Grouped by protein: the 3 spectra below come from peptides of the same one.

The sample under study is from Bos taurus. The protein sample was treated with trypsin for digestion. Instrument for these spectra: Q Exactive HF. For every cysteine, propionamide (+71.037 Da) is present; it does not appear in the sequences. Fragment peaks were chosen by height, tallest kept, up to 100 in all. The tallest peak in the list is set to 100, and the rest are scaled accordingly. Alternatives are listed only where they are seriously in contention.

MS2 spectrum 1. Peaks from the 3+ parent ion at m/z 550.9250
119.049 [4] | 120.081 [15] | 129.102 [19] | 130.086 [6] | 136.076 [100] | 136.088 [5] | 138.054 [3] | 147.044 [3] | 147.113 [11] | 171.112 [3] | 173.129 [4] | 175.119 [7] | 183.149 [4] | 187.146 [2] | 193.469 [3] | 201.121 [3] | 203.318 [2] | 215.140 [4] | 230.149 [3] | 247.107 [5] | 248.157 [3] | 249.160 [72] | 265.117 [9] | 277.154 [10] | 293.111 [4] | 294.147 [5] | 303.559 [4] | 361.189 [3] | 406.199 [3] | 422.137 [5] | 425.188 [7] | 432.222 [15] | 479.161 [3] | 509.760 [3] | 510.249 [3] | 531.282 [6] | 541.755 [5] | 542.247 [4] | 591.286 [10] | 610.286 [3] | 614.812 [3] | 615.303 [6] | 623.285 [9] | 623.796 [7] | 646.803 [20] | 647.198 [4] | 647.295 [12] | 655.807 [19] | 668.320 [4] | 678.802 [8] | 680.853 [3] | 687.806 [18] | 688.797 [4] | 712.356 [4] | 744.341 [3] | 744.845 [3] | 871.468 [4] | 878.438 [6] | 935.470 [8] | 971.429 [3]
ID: YIEYM(ox)GPIKDMM(ox)K (prob. 95%); or YIEYM(ox)GPIKDM(ox)MK (prob. 5%)
The fragments leave the site open.
Peaks accounted for, assuming the first: y1-H2O = 129.10; y1-NH3 = 130.09; immonium Y = 136.08; y1 = 147.11; y2-CH4SO = 230.15; a2 = 249.16; EY-CO internal = 265.12; b2 = 277.15; EY internal = 293.11; y2 = 294.15; y3-CH4SO = 361.19; b3 = 406.20; y3 = 425.19; y9 2+ = 541.76; y10-CH4SO 2+ = 591.29; y10 2+ = 623.29; y11-CH4SO 2+ = 655.81; y11-H2O 2+ = 678.80; y11 2+ = 687.81; y8-CH4SO = 871.47; y7 = 878.44; y8 = 935.47

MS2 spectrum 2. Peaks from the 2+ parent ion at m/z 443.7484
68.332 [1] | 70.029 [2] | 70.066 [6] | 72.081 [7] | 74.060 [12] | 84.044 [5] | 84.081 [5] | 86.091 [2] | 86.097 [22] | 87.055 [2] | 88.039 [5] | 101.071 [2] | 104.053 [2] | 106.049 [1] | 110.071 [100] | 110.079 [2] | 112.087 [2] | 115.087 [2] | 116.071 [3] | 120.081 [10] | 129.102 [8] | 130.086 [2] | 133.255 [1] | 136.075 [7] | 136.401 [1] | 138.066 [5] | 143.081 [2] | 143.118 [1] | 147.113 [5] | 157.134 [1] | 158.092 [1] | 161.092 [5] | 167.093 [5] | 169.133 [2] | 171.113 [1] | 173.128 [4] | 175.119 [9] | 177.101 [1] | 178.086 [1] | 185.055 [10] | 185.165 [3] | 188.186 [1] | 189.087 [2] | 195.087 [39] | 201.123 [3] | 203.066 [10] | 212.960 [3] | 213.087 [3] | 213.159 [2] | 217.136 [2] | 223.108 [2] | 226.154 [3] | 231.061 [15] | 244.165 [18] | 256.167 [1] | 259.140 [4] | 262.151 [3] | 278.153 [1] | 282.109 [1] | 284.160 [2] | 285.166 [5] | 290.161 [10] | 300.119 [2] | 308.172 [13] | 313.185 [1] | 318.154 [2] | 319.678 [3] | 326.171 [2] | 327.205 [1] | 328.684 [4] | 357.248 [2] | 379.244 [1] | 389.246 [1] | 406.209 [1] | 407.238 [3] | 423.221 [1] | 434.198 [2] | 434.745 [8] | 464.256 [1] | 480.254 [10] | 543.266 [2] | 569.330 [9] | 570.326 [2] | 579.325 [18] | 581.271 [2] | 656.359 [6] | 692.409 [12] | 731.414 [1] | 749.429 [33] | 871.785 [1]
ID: HGIVGFTR (prob. 99%)
Peaks accounted for: immonium V = 72.08; immonium T = 74.06; immonium L/I = 86.10; immonium H = 110.07; immonium R-NH3 = 112.09; immonium F = 120.08; GI-CO internal = 143.12; y1-NH3 = 158.09; a2 = 167.09; GI internal = 171.11; y1 = 175.12; IV-CO internal = 185.17; b2 = 195.09; IV internal = 213.16; y2-NH3 = 259.14; b3 = 308.17; a4 = 379.24; y3-NH3 = 406.21; b4 = 407.24; p-H2O 2+ = 434.75; b5 = 464.26; y4 = 480.25; y5 = 579.33; y6 = 692.41; y7-H2O = 731.41; y7 = 749.43

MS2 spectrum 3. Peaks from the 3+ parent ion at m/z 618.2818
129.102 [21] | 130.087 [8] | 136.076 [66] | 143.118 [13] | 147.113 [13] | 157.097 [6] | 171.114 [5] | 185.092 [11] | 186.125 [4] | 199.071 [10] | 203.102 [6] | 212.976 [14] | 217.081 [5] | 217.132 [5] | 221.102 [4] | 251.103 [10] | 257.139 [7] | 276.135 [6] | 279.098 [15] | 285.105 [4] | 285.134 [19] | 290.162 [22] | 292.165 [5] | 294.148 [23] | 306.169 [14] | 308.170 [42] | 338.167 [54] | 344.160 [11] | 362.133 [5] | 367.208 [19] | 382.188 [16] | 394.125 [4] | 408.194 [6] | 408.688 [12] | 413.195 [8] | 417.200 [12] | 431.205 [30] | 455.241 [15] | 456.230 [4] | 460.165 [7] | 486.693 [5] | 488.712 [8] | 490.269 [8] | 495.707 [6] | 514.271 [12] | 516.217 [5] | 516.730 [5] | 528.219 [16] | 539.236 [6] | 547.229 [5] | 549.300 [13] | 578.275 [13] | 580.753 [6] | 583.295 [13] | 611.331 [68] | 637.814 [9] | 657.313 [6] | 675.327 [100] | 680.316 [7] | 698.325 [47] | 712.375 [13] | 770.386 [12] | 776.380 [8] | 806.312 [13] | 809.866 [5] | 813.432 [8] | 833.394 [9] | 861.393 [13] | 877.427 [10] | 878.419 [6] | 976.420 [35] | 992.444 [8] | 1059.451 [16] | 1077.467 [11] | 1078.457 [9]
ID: GIHFQDYDTTPFHM(ox)K (prob. 99%)
Peaks accounted for: y1-H2O = 129.10; y1-NH3 = 130.09; immonium Y = 136.08; a2 = 143.12; y1 = 147.11; b2 = 171.11; TT-H2O internal = 185.09; DT-H2O internal = 199.07; TT internal = 203.10; DT internal = 217.08; DY-CO internal = 251.10; HF-CO internal = 257.14; y2-H2O = 276.14; DY internal = 279.10; HF internal = 285.13; b3-H2O = 290.16; y2 = 294.15; y5-CH4SO 2+ = 306.17; b3 = 308.17; y5 2+ = 338.17; y3-CH4SO = 367.21; PFH internal = 382.19; DYD internal = 394.13; y3-H2O = 413.20; y3 = 431.21; b4 = 455.24; b8 2+ = 488.71; HFQD internal = 528.22; b9 2+ = 539.24; y4 = 578.28; b10-H2O 2+ = 580.75; b5 = 583.30; y5-CH4SO = 611.33; y5 = 675.33; b6-H2O = 680.32; b6 = 698.33; y6-CH4SO = 712.38; y6 = 776.38; a7 = 833.39; b7 = 861.39; y7 = 877.43; b8 = 976.42; y8 = 992.44; b9-H2O = 1059.45; b9 = 1077.47

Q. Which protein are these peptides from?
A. 15-hydroxyprostaglandin dehydrogenase [NAD(+)] (HPGD, Q3T0C2).

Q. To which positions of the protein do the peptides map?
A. HGIVGFTR (156-163), YIEYMGPIKDMMK (203-215), GIHFQDYDTTPFHMK (250-264).

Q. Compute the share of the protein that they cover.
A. 36 of 266 residues, which is 14%.